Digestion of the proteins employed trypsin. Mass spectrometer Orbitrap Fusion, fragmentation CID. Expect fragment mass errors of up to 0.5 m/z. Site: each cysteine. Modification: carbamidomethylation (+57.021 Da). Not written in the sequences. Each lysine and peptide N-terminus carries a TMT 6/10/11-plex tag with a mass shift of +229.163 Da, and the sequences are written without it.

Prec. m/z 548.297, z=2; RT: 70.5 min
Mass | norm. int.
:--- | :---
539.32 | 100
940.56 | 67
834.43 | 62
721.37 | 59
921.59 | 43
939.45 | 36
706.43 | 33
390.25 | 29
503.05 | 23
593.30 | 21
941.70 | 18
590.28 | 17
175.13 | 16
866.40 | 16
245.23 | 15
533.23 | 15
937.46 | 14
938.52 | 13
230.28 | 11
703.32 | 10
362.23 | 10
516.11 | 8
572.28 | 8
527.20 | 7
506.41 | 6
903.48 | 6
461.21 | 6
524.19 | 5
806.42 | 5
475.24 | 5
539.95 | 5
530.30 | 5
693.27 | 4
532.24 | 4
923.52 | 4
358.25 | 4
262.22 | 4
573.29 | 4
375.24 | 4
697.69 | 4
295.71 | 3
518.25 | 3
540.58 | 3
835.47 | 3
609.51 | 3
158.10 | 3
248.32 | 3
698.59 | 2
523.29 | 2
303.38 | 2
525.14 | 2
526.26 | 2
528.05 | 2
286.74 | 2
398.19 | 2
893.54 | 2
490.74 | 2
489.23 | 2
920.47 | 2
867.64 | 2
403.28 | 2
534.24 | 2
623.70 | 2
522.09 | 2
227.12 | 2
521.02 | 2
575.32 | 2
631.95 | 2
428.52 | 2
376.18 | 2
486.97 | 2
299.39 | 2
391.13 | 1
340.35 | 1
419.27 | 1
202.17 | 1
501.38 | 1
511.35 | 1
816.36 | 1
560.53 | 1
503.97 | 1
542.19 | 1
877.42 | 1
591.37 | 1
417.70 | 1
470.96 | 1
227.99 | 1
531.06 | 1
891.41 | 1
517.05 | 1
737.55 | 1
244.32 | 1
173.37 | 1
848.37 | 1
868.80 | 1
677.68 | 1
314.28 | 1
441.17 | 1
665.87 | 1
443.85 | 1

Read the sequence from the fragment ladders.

The precursor at m/z 548.297, charge 2+, has a neutral mass of 1094.579 Da.

Reading from the C-terminal end, the y series starts at water plus a proton (19.018):
y1 175.13: +156.11 = R
y2 262.22: +87.09 = S
y3 375.24: +113.02 = L/I
y4 506.41: +131.17 = M
y5 593.30: +86.89 = S
y6 706.43: +113.13 = L/I
Taking the last y ion from MH+ leaves 389.16 = C(+57.02) with the terminal +229.16

Reading the b ions from the N-terminus, with a proton (1.007) as the start:
b1 390.25: +389.24 = C(+57.02) with the terminal +229.16
b3 590.28: +200.03 = a gap (could be A + E, or L/I + S, or T + V, in either order)
b4 721.37: +131.09 = M
b5 834.43: +113.06 = L/I
b6 921.59: +87.16 = S
MH+ minus water minus the last b ion: 155.99 = R

For the matched peptide, CISMISR, the calculated mass is 1094.578 Da. Note that the steps do not separate L from I.

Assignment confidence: confident
What each peak is: 158.10 [y_1-NH3] | 175.13 [y_1] | 262.22 [y_2] | 358.25 [y_3-NH3] | 362.23 [a_1] | 375.24 [y_3] | 390.25 [b_1] | 391.13 [b_1 isotope] | 475.24 [a_2] | 506.41 [y_4] | 539.32 [precursor-H2O 2+] | 572.28 [b_3-H2O] | 590.28 [b_3] | 591.37 [b_3 isotope] | 593.30 [y_5] | 703.32 [b_4-H2O] | 706.43 [y_6] | 721.37 [b_4] | 806.42 [a_5] | 834.43 [b_5] | 835.47 [b_5 isotope] | 893.54 [a_6] | 903.48 [b_6-H2O] | 921.59 [b_6]